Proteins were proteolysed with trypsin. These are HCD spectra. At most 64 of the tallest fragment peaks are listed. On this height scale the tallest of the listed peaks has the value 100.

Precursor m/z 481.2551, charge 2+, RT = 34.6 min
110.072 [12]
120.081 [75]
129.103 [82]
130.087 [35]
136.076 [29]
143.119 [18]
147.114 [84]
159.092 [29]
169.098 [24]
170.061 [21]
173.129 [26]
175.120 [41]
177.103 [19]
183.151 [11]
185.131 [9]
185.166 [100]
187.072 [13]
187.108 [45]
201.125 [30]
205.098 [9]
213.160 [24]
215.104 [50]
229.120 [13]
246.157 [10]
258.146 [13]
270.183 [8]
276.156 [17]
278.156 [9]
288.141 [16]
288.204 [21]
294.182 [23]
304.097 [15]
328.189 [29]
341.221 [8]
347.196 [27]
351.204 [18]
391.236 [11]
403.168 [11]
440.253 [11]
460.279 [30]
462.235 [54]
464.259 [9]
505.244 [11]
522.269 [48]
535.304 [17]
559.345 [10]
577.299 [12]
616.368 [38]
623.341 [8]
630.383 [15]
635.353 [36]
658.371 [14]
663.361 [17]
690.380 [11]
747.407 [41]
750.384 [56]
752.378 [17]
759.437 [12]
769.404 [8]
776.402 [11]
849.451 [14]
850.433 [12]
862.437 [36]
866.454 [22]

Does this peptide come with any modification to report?
Modifications to report: none.

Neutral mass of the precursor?
960.496 Da, where the mass equals 2 times (m/z − 1.00728).

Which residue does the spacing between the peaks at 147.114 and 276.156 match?
The peaks are 129.042 apart, matching glutamate (E) with residue mass 129.043.

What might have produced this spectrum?
VDMGVLAEK [confident, 99%]

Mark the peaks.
{"147.114": "y1", "129.103": "y1-H2O", "215.104": "b2", "187.108": "a2", "747.407": "y7", "616.368": "y6", "862.437": "y8", "130.087": "y1-NH3", "460.279": "y4", "347.196": "y3", "276.156": "y2", "288.141": "internal MGV", "304.097": "internal DMG", "258.146": "y2-H2O", "403.168": "b4", "559.345": "y5", "270.183": "internal GVL", "341.221": "internal GVLA"}